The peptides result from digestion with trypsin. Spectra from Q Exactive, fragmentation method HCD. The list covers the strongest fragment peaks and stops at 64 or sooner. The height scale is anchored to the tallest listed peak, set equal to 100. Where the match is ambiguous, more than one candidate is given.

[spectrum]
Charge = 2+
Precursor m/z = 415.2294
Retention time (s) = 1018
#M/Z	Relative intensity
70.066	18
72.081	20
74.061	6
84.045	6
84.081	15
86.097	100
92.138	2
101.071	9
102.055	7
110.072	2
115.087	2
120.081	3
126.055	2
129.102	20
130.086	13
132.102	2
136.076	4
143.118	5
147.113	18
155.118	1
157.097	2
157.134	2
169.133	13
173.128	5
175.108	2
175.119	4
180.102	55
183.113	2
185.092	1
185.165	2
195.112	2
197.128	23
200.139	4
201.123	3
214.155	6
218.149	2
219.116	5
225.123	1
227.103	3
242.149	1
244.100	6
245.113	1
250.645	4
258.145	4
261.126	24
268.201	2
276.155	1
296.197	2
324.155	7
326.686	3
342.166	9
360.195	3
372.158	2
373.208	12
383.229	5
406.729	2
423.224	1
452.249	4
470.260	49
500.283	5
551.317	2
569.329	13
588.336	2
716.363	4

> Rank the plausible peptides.
1. LM[+15.9949]VPPEK - 0.99

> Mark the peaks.
imm. P 70.07, imm. V 72.08, imm. E-H2O 84.05, imm. K-NH3 84.08, imm. L/I 86.10, imm. E 102.06, y1-H2O 129.10, y1-NH3 130.09, y1 147.11, int(PP) 195.11, b2-CH4SO 197.13, int(PE) 227.10, y2-H2O 258.15, b2 261.13, y2 276.16, b3-CH4SO 296.20, int(PPE) 324.16, b3 360.20, y3 373.21, precursor-CH4SO++ 383.23, int(VPPE) 423.22, y4-H2O 452.25, y4 470.26, y5-H2O 551.32, y5 569.33, y6 716.36

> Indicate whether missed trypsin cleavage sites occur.
None.